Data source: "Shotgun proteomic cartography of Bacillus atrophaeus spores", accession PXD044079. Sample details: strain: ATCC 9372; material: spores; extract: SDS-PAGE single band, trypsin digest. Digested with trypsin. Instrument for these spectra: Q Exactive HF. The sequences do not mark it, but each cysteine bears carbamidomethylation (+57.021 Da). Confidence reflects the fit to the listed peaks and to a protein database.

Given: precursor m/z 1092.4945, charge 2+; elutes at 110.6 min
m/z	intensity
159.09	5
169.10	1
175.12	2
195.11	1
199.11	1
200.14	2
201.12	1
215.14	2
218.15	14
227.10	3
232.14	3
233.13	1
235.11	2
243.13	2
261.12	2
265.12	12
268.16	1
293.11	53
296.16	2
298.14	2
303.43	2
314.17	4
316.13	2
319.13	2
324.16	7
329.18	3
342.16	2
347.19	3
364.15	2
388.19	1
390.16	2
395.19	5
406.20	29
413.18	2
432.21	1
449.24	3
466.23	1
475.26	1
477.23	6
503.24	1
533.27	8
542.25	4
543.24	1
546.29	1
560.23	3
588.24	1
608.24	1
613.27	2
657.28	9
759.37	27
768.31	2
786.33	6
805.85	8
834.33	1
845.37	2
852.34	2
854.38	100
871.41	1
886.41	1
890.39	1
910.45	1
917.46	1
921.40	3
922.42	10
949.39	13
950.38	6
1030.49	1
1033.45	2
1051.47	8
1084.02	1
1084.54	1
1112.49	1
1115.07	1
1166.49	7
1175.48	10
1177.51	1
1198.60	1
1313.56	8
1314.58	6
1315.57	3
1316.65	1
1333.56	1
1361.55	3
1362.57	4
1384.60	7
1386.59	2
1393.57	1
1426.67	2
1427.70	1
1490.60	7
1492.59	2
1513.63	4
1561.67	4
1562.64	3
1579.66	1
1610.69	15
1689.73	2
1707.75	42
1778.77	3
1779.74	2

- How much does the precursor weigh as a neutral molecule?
  2182.974 Da, i.e. (m/z − 1.00728) × 2.

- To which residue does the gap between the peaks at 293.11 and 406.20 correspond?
  The residue mass of leucine or isoleucine (L/I) is 113.08, which matches the gap of 113.09.

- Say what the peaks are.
  159.09 is W immonium, 169.10 is internal AP, 195.11 is internal PP, 199.11 is internal PE-CO, 200.14 is y(2)-H2O, 201.12 is y(2)-NH3, 215.14 is internal EL-CO, 218.15 is y(2), 227.10 is internal PE, 233.13 is internal YP-CO, 243.13 is internal EL, 261.12 is internal YP, 265.12 is a(2), 293.11 is b(2), 296.16 is internal ELA-H2O, 298.14 is internal PEA, 314.17 is internal ELA, 316.13 is internal EW, 324.16 is internal PPE, 329.18 is y(3)-H2O, 347.19 is y(3), 388.19 is b(3)-H2O, 390.16 is internal EYP, 395.19 is internal APPE, 406.20 is b(3), 413.18 is internal PEW, 449.24 is a(4), 477.23 is b(4), 533.27 is y(4), 560.23 is internal PEAFD, 657.28 is y(10) 2+, 759.37 is y(6), 805.85 is y(13) 2+, 845.37 is y(14)-H2O 2+, 854.38 is y(14) 2+, 871.41 is b(8), 922.42 is y(7), 1033.45 is y(8)-H2O, 1051.47 is y(8), 1166.49 is y(9), 1313.56 is y(10), 1384.60 is y(11), 1513.63 is y(12), 1610.69 is y(13), 1689.73 is y(14)-H2O, 1707.75 is y(14), 1778.77 is y(15)

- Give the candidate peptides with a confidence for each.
  YELAPPEAFDEYPEWEAK [99%]